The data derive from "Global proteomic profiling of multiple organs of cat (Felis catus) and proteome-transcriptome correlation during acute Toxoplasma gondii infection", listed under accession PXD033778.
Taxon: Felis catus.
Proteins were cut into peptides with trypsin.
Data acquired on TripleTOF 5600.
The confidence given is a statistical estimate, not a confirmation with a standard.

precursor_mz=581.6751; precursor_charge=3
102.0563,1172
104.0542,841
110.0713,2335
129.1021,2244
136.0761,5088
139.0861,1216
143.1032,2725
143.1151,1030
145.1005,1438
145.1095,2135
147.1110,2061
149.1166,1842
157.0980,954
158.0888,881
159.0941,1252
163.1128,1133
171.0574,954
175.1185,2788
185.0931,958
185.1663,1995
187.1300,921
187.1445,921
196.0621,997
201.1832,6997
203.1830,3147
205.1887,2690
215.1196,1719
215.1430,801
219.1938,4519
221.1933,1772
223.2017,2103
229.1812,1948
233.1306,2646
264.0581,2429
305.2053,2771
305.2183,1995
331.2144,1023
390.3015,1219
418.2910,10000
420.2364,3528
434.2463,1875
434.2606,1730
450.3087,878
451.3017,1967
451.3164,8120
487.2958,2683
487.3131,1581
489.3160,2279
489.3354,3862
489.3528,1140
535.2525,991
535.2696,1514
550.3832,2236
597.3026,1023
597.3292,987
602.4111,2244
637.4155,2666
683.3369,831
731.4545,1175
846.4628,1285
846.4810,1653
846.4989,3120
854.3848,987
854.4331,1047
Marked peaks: {"y1": 451.3164, "y2": 550.3832, "y3": 637.4155, "b1": 418.2910, "b2": 489.3354, "b3": 602.4111, "b4": 731.4545, "b5": 846.4810, "a1": 390.3015, "immonium Y": 136.0761}
Proposed sequence: (+304.21)-IAIEDPYSVK(+304.21), probability 0.99
Modified residues: an iTRAQ 8-plex tag on the N-terminus and an iTRAQ 8-plex tag on K10
Calculated monoisotopic mass: 1742.0076 Da
Precursor mass error: -2.3 ppm
Share of listed intensity explained: 28%
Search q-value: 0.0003
Source protein: CCHC-type domain-containing protein (TUT7, A0ABI7WP05)
Taxon: Felis catus
Measured neutral mass: 1742.003 Da